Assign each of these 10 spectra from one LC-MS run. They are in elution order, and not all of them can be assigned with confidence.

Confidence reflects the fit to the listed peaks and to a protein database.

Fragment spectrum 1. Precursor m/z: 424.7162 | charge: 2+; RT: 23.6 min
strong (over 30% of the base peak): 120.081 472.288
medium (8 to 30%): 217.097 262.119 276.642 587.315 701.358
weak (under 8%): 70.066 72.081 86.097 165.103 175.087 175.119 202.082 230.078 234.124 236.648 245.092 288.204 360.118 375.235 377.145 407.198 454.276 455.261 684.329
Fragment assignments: 375.235 y3, 472.288 y4, 236.648 y4 2+, 587.315 y5, 262.119 b2, 377.145 b3, 454.276 y4-H2O, 455.261 y4-NH3, 245.092 b2-NH3, 360.118 b3-NH3, 234.124 a2, 70.066 Imm-P, 120.081 Imm-F
Call: NFDPR(+0.98)AK
Confidence in the match: medium

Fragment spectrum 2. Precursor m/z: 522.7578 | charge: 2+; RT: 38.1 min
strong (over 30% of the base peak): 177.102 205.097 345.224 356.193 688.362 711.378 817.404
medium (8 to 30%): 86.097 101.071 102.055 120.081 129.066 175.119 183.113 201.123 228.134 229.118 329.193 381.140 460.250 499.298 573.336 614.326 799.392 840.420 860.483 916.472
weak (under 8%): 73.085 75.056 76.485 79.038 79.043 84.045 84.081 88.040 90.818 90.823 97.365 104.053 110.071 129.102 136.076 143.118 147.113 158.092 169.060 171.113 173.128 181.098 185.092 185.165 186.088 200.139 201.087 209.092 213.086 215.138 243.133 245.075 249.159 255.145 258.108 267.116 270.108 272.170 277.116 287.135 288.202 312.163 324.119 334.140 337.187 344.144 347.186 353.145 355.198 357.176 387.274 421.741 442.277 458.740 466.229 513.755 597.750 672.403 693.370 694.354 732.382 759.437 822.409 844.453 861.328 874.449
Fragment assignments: 175.119 y1, 272.170 y2, 329.193 y3, 442.277 y4, 499.298 y5, 614.326 y6, 711.378 y7, 356.193 y7 2+, 840.420 y8, 205.097 b2, 334.140 b3, 158.092 y1-NH3, 255.145 y2-NH3, 312.163 y3-NH3, 694.354 y7-NH3, 822.409 y8-H2O, 177.102 a2, 513.755 precursor-H2O 2+, 143.118 internal-GL-CO, 171.113 internal-GL, 185.092 internal-PN(+0.98)-CO, 213.086 internal-PN(+0.98), 228.134 internal-GLG, 270.108 internal-PN(+0.98)G, 277.116 internal-FE, 84.045 Imm-E-H2O, 86.097 Imm-L/I, 102.055 Imm-E, 120.081 Imm-F
Call: GFEPN(+0.98)GLGPR
Confidence in the match: high
PTMs: deamidation on N5; Chemical formula: C46H69N13O15; Error: -2.5 ppm; Intensity explained: 56%; Organism: Paracoccus denitrificans; Stretches of unproven order: G1-F2

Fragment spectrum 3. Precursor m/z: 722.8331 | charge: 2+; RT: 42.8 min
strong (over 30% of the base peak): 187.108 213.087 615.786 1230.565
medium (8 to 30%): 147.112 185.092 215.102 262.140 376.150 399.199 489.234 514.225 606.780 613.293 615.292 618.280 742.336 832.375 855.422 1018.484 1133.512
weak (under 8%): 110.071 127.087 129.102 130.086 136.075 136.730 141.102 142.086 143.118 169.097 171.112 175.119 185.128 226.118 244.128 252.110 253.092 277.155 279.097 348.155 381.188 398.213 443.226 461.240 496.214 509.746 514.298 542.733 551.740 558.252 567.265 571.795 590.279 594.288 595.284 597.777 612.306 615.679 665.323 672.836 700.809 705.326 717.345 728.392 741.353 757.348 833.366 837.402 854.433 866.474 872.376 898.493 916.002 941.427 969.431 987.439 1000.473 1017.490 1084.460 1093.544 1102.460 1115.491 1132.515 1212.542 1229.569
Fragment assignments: 147.112 y1, 262.140 y2, 399.199 y3, 514.225 y4, 613.293 y5, 742.336 y6, 855.422 y7, 1018.484 y8, 509.746 y8 2+, 1133.512 y9, 567.265 y9 2+, 1230.565 y10, 615.786 y10 2+, 665.323 y11 2+, 215.102 b2, 832.375 b7, 129.102 y1-H2O, 130.086 y1-NH3, 244.128 y2-H2O, 381.188 y3-H2O, 496.214 y4-H2O, 595.284 y5-H2O, 1000.473 y8-H2O, 1115.491 y9-H2O, 558.252 y9-H2O 2+, 606.780 y10-H2O 2+, 187.108 a2, 185.092 internal-PD-CO, 213.087 internal-PD, 253.092 internal-DH, 277.155 internal-YL, 279.097 internal-DY, 376.150 internal-PDY, 489.234 internal-PDYL, 618.280 internal-PDYLE, 717.345 internal-PDYLEV, 110.071 Imm-H, 136.075 Imm-Y
Call: DVPDYLEVDHN(+0.98)K
Confidence in the match: high
PTMs: deamidation on N11; Chemical formula: C63H93N15O24; Error: -0.1 ppm; Intensity explained: 81%; Organism: Paracoccus denitrificans; Stretches of unproven order: none

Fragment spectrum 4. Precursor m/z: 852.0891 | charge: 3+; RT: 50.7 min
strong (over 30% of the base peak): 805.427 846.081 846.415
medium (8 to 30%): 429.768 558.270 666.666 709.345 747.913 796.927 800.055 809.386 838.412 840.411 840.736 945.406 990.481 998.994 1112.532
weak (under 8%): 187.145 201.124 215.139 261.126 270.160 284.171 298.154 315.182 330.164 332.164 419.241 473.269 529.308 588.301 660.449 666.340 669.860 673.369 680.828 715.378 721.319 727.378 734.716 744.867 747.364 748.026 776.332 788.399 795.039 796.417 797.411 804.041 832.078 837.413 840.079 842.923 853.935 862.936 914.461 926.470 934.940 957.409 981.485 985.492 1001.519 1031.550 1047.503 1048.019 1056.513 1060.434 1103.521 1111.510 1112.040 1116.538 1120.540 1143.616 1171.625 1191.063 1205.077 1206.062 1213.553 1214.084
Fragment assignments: 419.241 y3, 429.768 y7 2+, 669.860 y11 2+, 747.913 y12 2+, 805.427 y13 2+, 862.936 y14 2+, 998.994 y17 2+, 1056.513 y18 2+, 1120.540 y19 2+, 747.364 y19 3+, 809.386 y20 3+, 315.182 b2, 558.270 b4, 945.406 b8, 1060.434 b9, 796.417 y13-H2O 2+, 853.935 y14-H2O 2+, 990.481 y17-NH3 2+, 1047.503 y18-H2O 2+, 1205.077 y20-NH3 2+, 298.154 b2-NH3, 846.081 precursor-H2O 3+, 846.415 precursor-NH3 3+, 330.164 internal-TEV
Call: KWQDQSGN(+0.98)DRYSTEVALRPFR
Confidence in the match: fairly high
PTMs: deamidation on N8; Chemical formula: C111H168N34O36; Error: +3.7 ppm; Intensity explained: 62%; Organism: Paracoccus denitrificans; Stretches of unproven order: Q5-G7, Y11-E14, V15-R18, P19-R21

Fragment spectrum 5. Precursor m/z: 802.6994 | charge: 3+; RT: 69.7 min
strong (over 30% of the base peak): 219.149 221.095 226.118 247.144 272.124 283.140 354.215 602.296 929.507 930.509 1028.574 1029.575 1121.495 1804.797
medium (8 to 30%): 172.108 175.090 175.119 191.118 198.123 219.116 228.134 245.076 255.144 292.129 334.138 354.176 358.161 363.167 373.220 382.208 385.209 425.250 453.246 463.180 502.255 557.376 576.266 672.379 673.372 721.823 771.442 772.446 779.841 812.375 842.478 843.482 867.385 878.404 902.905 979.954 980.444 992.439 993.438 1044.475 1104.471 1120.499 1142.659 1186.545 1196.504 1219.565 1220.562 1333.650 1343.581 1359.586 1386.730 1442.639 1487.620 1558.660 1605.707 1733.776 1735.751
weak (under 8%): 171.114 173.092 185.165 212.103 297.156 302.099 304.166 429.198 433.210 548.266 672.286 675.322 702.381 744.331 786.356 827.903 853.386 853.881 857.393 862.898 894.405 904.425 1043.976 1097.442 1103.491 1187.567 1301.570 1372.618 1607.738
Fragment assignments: 221.095 y2, 602.296 y7, 247.144 b2, 304.166 b3, 433.210 b4, 1343.581 b12, 672.286 b12 2+, 1442.639 b13, 721.823 b13 2+, 1605.707 b14, 1733.776 b15, 867.385 b15 2+, 1804.797 b16, 902.905 b16 2+, 979.954 b18 2+, 1043.976 b20 2+, 827.903 y16-H2O 2+, 1121.495 y22-NH3 2+, 1196.504 b11-H2O, 894.405 b16-NH3 2+, 1120.499 b22-NH3 2+, 219.149 a2, 226.118 internal-APG, 228.134 internal-AGV, 283.140 internal-PGAG, 297.156 internal-QAP, 302.099 internal-GED, 354.176 internal-QAPG, 363.167 internal-YQA, 382.208 internal-PGAGV, 453.246 internal-PGAGVA, 1044.475 b20 2+ M+1
Call: FVGEDGETIEHEVYQAPGAGVAM
Confidence in the match: high
PTMs: none; Chemical formula: C105H156N26O37S; Error: -3.4 ppm; Intensity explained: 45%; Organism: Paracoccus denitrificans; Stretches of unproven order: F1-V2, D5-E12, P17-G18, A19-G20, A22-M23

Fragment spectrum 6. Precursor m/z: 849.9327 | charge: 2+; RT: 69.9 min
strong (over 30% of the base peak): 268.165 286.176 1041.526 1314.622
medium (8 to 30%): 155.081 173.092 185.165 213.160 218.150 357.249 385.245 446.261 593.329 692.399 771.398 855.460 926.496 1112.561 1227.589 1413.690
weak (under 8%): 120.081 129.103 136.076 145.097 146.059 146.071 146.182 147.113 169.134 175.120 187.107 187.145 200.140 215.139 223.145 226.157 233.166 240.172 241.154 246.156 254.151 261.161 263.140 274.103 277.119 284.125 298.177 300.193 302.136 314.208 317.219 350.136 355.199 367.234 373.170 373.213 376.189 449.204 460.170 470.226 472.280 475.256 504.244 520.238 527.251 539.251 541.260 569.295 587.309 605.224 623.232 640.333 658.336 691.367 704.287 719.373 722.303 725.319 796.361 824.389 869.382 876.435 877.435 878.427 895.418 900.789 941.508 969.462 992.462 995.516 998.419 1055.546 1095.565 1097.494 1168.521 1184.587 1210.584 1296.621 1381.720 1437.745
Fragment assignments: 147.113 y1, 218.150 y2, 317.219 y3, 446.261 y4, 593.329 y5, 692.399 y6, 855.460 y7, 926.496 y8, 1041.526 y9, 1112.561 y10, 1227.589 y11, 1314.622 y12, 1413.690 y13, 173.092 b2, 286.176 b3, 385.245 b4, 472.280 b5, 587.309 b6, 658.336 b7, 129.103 y1-H2O, 200.140 y2-H2O, 300.193 y3-NH3, 1296.621 y12-H2O, 155.081 b2-H2O, 268.165 b3-H2O, 367.234 b4-H2O, 569.295 b6-H2O, 640.333 b7-H2O, 145.097 a2, 357.249 a4, 185.165 internal-LV-CO, 187.107 internal-VS, 187.145 internal-TL-CO, 213.160 internal-LV, 215.139 internal-TL, 263.140 internal-YV, 274.103 internal-SDA, 277.119 internal-FE, 284.125 internal-VSD-H2O, 302.136 internal-VSD, 314.208 internal-TLV, 350.136 internal-N(+0.98)AY, 373.170 internal-VSDA, 376.189 internal-VFE, 449.204 internal-N(+0.98)AYV, 475.256 internal-VFEV, 539.251 internal-YVFE, 120.081 Imm-F, 136.076 Imm-Y
Call: ATLVSDAN(+0.98)AYVFEVAK
Confidence in the match: high
PTMs: deamidation on N8; Chemical formula: C77H119N17O26; Error: -0.2 ppm; Intensity explained: 81%; Organism: Paracoccus denitrificans; Stretches of unproven order: A1-T2

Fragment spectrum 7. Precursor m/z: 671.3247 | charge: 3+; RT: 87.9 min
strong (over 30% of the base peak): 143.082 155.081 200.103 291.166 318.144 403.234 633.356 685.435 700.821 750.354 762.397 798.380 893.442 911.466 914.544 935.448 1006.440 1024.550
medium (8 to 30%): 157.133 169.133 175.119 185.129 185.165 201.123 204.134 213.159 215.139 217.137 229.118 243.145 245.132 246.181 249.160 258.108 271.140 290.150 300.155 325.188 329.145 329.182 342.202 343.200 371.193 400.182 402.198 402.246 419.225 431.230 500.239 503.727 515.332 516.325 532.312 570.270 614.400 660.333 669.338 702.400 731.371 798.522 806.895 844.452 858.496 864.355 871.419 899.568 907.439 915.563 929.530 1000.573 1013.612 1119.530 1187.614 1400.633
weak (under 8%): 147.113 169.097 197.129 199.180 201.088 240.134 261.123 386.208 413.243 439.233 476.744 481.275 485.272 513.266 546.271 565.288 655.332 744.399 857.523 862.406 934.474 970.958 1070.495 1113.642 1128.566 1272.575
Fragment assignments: 147.113 y1, 204.134 y2, 291.166 y3, 419.225 y4, 532.312 y5, 633.356 y6, 762.397 y7, 893.442 y8, 1272.575 y11, 1400.633 y13, 700.821 y13 2+, 750.354 y14 2+, 806.895 y15 2+, 871.419 y16 2+, 935.448 y18 2+, 970.958 y19 2+, 143.082 b2, 200.103 b3, 271.140 b4, 400.182 b5, 513.266 b6, 1006.440 b11, 1119.530 b12, 402.198 y4-NH3, 798.380 y15-NH3 2+, 862.406 y16-H2O 2+, 243.145 a4, 485.272 a6, 258.108 internal-GAE, 325.188 internal-TIQ-H2O, 329.145 internal-AGAE, 329.182 internal-IQS, 342.202 internal-EIV, 343.200 internal-TIQ, 371.193 internal-GAEI
Call: AAGAEIVGAEDLMETIQSGK with a sodium ion in place of a proton (+21.982 Da); the site is not settled
Confidence in the match: fairly high
Organism: Paracoccus denitrificans

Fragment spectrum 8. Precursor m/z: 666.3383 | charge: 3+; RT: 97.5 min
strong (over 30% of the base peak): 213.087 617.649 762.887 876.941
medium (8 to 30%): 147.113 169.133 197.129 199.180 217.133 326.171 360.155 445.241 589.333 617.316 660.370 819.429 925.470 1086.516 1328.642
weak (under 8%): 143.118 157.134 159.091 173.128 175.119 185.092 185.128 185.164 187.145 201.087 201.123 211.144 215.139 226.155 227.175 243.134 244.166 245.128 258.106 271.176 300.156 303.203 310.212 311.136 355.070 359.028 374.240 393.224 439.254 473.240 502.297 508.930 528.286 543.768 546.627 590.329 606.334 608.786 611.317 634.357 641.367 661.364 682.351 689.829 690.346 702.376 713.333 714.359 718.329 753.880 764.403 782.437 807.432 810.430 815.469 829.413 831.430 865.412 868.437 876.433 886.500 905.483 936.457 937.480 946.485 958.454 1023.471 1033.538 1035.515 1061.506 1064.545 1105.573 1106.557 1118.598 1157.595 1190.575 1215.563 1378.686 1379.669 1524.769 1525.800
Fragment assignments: 147.113 y1, 303.203 y3, 374.240 y4, 502.297 y6, 589.333 y7, 660.370 y8, 807.432 y9, 958.454 y10, 1086.516 y12, 543.768 y12 2+, 1215.563 y13, 1328.642 y14, 714.359 y15 2+, 1524.769 y16, 762.887 y16 2+, 819.429 y17 2+, 876.941 y18 2+, 925.470 y19 2+, 617.316 y19 3+, 245.128 b2, 360.155 b3, 473.240 b4, 782.437 b7, 1190.575 b11, 753.880 y16-H2O 2+, 810.430 y17-H2O 2+, 868.437 y18-NH3 2+, 217.133 a2, 169.133 internal-PV-CO, 185.092 internal-PD-CO, 197.129 internal-PV, 211.144 internal-LP, 213.087 internal-PD, 215.139 internal-IE-CO, 243.134 internal-IE, 258.106 internal-EGA, 300.156 internal-IEG, 310.212 internal-LPV, 326.171 internal-PDL, 439.254 internal-PVIE, 617.649 y19 3+ M+1
Call: FPDLPVIEGAEFASGAAGVK and a sodium ion in place of a proton (+21.982 Da), position not fixed by the fragments
Confidence in the match: fairly high
Organism: Paracoccus denitrificans

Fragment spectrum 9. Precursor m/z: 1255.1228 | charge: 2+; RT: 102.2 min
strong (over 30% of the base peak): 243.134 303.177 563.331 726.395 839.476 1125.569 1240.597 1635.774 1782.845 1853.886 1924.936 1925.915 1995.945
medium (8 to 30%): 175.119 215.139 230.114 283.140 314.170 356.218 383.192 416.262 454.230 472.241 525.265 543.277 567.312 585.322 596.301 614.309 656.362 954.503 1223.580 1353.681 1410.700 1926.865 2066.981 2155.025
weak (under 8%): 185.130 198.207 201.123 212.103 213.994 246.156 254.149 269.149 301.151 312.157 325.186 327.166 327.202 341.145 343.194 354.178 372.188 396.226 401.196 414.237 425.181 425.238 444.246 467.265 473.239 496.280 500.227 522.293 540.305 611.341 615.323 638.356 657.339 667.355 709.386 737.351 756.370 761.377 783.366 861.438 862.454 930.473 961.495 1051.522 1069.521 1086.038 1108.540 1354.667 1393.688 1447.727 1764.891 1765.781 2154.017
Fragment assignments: 175.119 y1, 246.156 y2, 303.177 y3, 416.262 y4, 563.331 y5, 726.395 y6, 839.476 y7, 954.503 y8, 1125.569 y10, 1240.597 y11, 1353.681 y12, 1410.700 y13, 1635.774 y16, 1782.845 y17, 1853.886 y18, 1995.945 y20, 2066.981 y21, 2154.017 y22, 243.134 b2, 356.218 b3, 585.322 b6, 656.362 b7, 1051.522 y9-NH3, 1108.540 y10-NH3, 1223.580 y11-NH3, 761.377 y15-NH3 2+, 425.238 b4-H2O, 496.280 b5-H2O, 567.312 b6-H2O, 638.356 b7-H2O, 709.386 b8-H2O, 215.139 a2, 201.123 internal-LS, 212.103 internal-SAA-H2O, 230.114 internal-SAA, 301.151 internal-SAAA
Call: LELSAAAAFN(-17.03)GAGIDGNDIYFLGAR
Confidence in the match: medium

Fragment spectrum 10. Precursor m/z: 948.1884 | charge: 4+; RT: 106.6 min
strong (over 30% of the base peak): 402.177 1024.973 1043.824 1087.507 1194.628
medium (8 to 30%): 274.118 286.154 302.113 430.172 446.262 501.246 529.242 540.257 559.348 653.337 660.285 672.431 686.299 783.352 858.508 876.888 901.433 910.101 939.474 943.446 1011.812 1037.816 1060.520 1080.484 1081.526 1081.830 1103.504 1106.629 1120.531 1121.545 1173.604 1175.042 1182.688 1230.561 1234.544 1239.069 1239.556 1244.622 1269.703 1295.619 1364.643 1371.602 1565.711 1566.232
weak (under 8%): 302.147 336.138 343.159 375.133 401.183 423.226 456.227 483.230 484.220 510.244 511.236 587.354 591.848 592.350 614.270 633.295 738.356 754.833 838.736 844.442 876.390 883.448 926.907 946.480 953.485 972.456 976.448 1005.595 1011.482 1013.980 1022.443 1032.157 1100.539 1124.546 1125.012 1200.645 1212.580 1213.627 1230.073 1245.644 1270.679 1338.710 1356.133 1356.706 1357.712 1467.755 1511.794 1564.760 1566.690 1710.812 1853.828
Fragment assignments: 510.244 y4, 738.356 y6, 901.433 y7, 972.456 y8, 1103.504 y9, 1234.544 y10, 1371.602 y11, 686.299 y11 2+, 754.833 y12 2+, 1565.711 y13, 783.352 y13 2+, 876.390 y14 2+, 926.907 y15 2+, 976.448 y16 2+, 1024.973 y17 2+, 1175.042 y20 2+, 1239.069 y21 2+, 1295.619 y22 2+, 943.446 y24 3+, 1011.482 y26 3+, 1043.824 y27 3+, 1087.507 y28 3+, 1120.531 y29 3+, 430.172 b4, 529.242 b5, 660.285 b6, 1080.484 y18-NH3 2+, 1230.073 y21-H2O 2+, 1230.561 y21-NH3 2+, 511.236 b5-H2O, 402.177 a4, 501.246 a5, 274.118 internal-DW-CO, 286.154 internal-WV, 302.113 internal-DW, 336.138 internal-MFG, 401.183 internal-DWV, 540.257 internal-PGFTH, 653.337 internal-PGFTHL, 876.888 y14 2+ M+1, 1011.812 y26 3+ M+1
Call: GADWVMPGFTHLQTAQPVTWGHHMMAYVEMFGR isolated at M+1
Confidence in the match: fairly high
Could also be: GADWVMPGFTHLQ(+0.98)TAQPVTWGHHMMAYVEMFGR, very low
The 1 Da shift has two readings: isotope or deamidation.
PTMs: none; Chemical formula: C172H246N46O44S4; Intensity explained: 59%; Organism: Paracoccus denitrificans; Stretches of unproven order: G1-W4, G8-F9, T10-H11, T14-Q16, V28-E29, M30-R33

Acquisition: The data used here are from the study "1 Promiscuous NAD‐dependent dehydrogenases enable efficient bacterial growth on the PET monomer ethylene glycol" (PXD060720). Material from Paracoccus denitrificans SD1 was analysed. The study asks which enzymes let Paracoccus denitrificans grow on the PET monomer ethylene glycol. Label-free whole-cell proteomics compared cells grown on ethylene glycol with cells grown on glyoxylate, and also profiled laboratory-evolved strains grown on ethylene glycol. Conditions of this sample: material: cells. The proteins were cleaved with trypsin. Setup: Orbitrap Exploris 480, HCD.